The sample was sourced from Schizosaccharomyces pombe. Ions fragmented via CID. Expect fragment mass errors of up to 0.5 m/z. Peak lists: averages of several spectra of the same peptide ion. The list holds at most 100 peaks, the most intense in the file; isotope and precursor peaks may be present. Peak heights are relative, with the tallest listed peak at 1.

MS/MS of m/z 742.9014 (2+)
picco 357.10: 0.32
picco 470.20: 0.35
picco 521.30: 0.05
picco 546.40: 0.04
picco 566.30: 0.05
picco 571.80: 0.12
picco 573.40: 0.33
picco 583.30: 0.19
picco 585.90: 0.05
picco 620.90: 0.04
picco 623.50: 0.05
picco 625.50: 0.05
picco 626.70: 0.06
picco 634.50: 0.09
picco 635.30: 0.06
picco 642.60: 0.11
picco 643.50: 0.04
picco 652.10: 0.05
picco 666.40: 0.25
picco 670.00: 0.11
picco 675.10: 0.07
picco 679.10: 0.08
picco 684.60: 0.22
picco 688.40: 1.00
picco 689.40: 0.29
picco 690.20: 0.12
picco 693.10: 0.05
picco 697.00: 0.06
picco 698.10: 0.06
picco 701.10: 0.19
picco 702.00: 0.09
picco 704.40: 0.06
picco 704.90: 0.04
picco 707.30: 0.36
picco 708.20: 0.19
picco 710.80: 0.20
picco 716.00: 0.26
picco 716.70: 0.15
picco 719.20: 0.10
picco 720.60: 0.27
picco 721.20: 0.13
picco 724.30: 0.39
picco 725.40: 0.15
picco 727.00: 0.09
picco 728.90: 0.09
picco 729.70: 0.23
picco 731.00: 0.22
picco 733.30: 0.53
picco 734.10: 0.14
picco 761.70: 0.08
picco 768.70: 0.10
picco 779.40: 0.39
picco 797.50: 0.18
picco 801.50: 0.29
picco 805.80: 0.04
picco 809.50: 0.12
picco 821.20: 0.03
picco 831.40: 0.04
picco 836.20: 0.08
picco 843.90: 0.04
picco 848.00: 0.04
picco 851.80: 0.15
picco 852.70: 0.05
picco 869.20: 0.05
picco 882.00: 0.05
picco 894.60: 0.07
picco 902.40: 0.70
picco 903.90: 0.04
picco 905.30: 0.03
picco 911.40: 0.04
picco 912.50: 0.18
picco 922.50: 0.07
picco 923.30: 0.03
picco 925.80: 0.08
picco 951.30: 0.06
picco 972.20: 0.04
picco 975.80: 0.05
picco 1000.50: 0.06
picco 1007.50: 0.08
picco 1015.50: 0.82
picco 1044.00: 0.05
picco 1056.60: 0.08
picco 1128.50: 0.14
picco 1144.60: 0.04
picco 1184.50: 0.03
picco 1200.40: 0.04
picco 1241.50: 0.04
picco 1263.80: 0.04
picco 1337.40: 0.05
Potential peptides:
* NELIITIDPETAR	very high, 99%
Modifications: none
Calculated monoisotopic mass: 1483.7882 Da
Intensity explained: 45%
Protein's organism: Schizosaccharomyces pombe
Annotated peaks:
- b3, 357.10
- b4, 470.20
- b5-17, 566.30
- y5, 573.40
- b5, 583.30
- b6-18, 666.40
- b6, 684.60
- y6, 688.40
- y6 13C, 689.40
- b7-18, 779.40
- b7, 797.50
- y7, 801.50
- b8-18, 894.60
- y8, 902.40
- b8, 912.50
- y9, 1015.50
- y10, 1128.50